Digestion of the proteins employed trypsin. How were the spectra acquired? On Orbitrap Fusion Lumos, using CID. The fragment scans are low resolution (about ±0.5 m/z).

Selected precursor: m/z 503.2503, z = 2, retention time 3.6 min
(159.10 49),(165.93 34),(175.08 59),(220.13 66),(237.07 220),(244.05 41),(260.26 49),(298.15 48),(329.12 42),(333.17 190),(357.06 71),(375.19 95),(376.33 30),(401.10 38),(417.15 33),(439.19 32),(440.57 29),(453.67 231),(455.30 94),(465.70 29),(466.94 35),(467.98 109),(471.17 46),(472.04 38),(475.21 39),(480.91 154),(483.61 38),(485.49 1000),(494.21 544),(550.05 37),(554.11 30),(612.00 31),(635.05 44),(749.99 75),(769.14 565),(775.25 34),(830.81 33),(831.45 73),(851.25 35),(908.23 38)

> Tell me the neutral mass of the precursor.
Using (m/z − 1.00728) × 2, the mass is 1004.486 Da.

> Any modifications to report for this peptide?
Negative.

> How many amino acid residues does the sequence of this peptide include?
Number of residues: 9.

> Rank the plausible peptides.
VHGSAMFTR, very strong

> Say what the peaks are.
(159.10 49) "?",(165.93 34) "?",(175.08 59) "y1",(220.13 66) "?",(237.07 220) "b2",(244.05 41) "?",(260.26 49) "?",(298.15 48) "?",(329.12 42) "?",(333.17 190) "?",(357.06 71) "?",(375.19 95) "?",(376.33 30) "?",(401.10 38) "?",(417.15 33) "?",(439.19 32) "?",(440.57 29) "?",(453.67 231) "y8^2",(455.30 94) "?",(465.70 29) "?",(466.94 35) "?",(467.98 109) "?",(471.17 46) "?",(472.04 38) "?",(475.21 39) "?",(480.91 154) "?",(483.61 38) "?",(485.49 1000) "?",(494.21 544) "prec-H2O^2",(550.05 37) "?",(554.11 30) "y4",(612.00 31) "?",(635.05 44) "?",(749.99 75) "?",(769.14 565) "y7",(775.25 34) "?",(830.81 33) "?",(831.45 73) "b8",(851.25 35) "?",(908.23 38) "?"

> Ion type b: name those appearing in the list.
b2 and b8.

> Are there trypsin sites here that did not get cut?
None.